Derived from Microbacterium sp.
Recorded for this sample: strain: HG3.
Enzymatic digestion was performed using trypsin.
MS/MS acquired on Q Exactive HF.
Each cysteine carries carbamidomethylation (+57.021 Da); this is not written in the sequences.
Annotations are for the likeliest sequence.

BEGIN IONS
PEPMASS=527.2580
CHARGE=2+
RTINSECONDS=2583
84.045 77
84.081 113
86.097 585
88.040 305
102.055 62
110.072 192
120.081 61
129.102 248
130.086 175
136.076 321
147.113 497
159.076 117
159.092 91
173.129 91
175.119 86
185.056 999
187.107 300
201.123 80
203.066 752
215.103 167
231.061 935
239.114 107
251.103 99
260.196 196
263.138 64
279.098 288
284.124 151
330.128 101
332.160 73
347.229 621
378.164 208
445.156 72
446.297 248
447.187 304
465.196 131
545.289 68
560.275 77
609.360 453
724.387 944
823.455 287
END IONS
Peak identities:
ion	m/z
y1 +K	147.11
y2 +I	260.20
y3 +S	347.23
y4 +V	446.30
y5 +Y	609.36
y6 +D	724.39
y7 +V	823.46
b2 +DD	231.06
b3 +V	330.13
b4 +D	445.16
y1-H2O	129.10
y1-NH3	130.09
a1	88.04
a2	203.07
internal-SI-CO	173.13
internal-VS	187.11
internal-SI	201.12
internal-DV	215.10
internal-DY-CO	251.10
internal-YV	263.14
internal-DY	279.10
internal-VDY	378.16
internal-DYVS	465.20
K-NH3 immonium	84.08
L/I immonium	86.10
Y immonium	136.08
Match: DDVDYVSIK [0.99]
Modified residues: none; Elemental formula: C46H72N10O18; Calculated monoisotopic mass: 1052.5026 Da; Intensity explained: 77%; Backbone bonds with an ion: 7 of 8; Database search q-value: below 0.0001; Measured neutral mass: 1052.501 Da